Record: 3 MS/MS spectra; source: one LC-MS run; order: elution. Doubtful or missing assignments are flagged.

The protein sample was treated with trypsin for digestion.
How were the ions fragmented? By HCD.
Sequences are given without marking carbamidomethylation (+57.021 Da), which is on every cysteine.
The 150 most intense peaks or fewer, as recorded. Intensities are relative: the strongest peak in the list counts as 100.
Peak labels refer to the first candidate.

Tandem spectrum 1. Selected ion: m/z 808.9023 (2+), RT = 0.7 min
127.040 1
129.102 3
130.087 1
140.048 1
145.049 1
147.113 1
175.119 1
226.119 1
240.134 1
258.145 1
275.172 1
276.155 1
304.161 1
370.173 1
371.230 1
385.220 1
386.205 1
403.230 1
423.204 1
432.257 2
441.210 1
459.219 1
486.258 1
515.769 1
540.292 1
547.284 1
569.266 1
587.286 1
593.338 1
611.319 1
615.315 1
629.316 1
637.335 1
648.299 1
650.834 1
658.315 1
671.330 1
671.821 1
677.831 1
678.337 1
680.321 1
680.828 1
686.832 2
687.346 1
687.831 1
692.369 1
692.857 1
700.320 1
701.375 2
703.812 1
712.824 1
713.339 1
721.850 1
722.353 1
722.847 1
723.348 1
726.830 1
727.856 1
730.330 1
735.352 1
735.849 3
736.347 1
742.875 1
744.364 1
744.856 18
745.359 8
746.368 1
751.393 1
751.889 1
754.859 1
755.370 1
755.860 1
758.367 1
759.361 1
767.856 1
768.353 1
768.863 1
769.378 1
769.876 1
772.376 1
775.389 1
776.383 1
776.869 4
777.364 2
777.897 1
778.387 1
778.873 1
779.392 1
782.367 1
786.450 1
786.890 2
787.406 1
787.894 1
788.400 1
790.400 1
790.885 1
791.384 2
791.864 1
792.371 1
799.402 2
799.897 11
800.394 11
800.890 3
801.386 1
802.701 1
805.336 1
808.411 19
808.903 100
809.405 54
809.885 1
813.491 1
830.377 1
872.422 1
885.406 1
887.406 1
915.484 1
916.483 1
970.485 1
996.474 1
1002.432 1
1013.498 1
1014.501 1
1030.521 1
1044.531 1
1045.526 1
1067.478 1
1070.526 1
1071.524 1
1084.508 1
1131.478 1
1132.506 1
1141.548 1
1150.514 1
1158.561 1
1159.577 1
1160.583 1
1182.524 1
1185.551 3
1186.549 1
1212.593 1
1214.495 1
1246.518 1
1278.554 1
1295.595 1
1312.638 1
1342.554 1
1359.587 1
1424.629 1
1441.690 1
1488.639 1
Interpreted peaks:
- 147.113: y1 +K
- 276.155: y2 +E
- 432.257: y3 +R
- 547.284: y4 +D
- 1030.521: y8
- 515.769: y8^2
- 615.315: y10^2 +AQ
- 650.834: y11^2 +A
- 751.889: y13^2 +TT
- 459.219: b6
- 1070.526: b11
- 1185.551: b12 +D
- 671.330: b13^2 +R
- 735.849: b14^2 +E
- 129.102: y1-H2O
- 130.087: y1-NH3
- 258.145: y2-H2O
- 658.315: y5-H2O
- 1013.498: y8-NH3
- 1212.593: y10-NH3
- 742.875: y13-H2O^2
- 370.173: b5-H2O
- 441.210: b6-H2O
- 569.266: b7-H2O
- 768.353: b9-NH3
- 799.897: precursor-H2O^2
- 808.903: precursor^2
- 736.347: b14^2 isotope
- 800.394: precursor-H2O^2 isotope
- 800.890: precursor-H2O^2 2nd isotope
- 801.386: precursor-H2O^2 3rd isotope
- 809.405: precursor^2 isotope
- 1014.501: y8-NH3 isotope
- 1071.524: b11 isotope
- 1186.549: b12 isotope
Peptide: GGTTAAQPTREDREK
Probability: 95%
Modifications: none | Formula: C64H109N23O26 | Bonds covered: 9 of 14 | Measured neutral mass: 1615.790 Da | Order not shown by the fragments: P8-E11

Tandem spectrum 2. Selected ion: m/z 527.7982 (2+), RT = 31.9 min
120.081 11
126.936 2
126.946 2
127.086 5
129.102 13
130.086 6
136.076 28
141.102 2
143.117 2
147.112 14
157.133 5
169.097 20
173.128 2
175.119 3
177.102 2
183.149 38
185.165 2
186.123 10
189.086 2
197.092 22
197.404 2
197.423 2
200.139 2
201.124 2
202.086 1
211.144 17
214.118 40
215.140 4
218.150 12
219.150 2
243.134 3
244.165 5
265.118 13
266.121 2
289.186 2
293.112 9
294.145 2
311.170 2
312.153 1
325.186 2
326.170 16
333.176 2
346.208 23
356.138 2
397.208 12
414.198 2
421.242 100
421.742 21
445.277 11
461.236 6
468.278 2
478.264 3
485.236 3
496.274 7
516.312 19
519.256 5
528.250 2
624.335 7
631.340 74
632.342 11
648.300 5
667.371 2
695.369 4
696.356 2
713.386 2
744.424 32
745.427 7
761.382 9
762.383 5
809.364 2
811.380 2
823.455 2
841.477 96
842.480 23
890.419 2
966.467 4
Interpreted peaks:
- 147.112: y1 +K
- 218.150: y2 +A
- 445.277: y4 +LN
- 631.340: y6 +AD
- 744.424: y7 +I
- 841.477: y8 +P
- 421.242: y8^2
- 478.264: y9^2 +N
- 214.118: b2 +VN
- 311.170: b3 +P
- 129.102: y1-H2O
- 130.086: y1-NH3
- 200.139: y2-H2O
- 201.124: y2-NH3
- 197.092: b2-NH3
- 294.145: b3-NH3
- 186.123: a2
- 183.149: internal-PI-CO
- 211.144: internal-PI
- 325.186: internal-NPI
- 397.208: internal-PIAD
- 414.198: internal-ADLN
- 624.335: internal-PIADLN
- 421.742: y8^2 isotope
- 632.342: y6 isotope
- 745.427: y7 isotope
- 842.480: y8 isotope
Peptide: VNPIADLNAK
Probability: 75%
Competing matches: other 25%
Measured neutral mass: 1053.582 Da

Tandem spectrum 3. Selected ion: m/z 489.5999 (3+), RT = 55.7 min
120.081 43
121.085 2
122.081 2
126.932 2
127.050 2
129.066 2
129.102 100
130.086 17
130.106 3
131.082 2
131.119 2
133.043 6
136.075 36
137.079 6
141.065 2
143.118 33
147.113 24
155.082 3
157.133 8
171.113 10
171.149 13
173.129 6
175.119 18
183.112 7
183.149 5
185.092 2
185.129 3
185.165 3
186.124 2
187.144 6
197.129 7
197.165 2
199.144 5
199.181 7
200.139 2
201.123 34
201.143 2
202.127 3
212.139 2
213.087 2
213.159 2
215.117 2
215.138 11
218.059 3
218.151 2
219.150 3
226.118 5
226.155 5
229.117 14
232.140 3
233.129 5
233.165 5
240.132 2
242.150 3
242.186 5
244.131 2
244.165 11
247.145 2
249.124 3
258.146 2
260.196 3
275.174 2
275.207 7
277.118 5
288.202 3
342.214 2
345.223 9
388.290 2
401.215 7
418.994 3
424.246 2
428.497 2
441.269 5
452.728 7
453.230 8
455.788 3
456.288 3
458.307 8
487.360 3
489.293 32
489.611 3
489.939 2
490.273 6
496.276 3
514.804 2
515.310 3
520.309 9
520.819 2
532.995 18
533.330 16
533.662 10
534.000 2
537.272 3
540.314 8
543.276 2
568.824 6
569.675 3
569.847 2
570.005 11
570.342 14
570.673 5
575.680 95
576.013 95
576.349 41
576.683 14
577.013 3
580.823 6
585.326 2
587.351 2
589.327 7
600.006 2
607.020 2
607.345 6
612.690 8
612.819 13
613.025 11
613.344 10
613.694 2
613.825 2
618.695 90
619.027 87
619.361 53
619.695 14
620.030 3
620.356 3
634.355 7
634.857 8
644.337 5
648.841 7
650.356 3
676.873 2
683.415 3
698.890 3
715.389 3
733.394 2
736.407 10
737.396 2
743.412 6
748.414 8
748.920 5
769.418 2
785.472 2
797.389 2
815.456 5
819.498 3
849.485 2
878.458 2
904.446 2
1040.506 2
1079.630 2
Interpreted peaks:
- 147.113: y1 +K
- 275.207: y2 +K
- 388.290: y3 +I
- 487.360: y4 +V
- 1079.630: y9
- 540.314: y9^2
- 568.824: y10^2 +G
- 648.841: y11^2 +C
- 171.113: b2 +GL
- 129.102: y1-H2O
- 130.086: y1-NH3
- 143.118: a2
- 120.081: imm. F
- 133.043: imm. C(cam)
- 136.075: imm. Y
- 121.085: imm. F isotope
- 130.106: y1-H2O isotope
- 137.079: imm. Y isotope
Peptide: GLCGPYNAFVIKK
Probability: 85%
Competing matches: other 15%
Modifications: only the fixed ones | Formula: C68H107N17O17S | Bonds covered: 7 of 12 | Measured neutral mass: 1465.778 Da | Order not shown by the fragments: G1-L2, P5-F9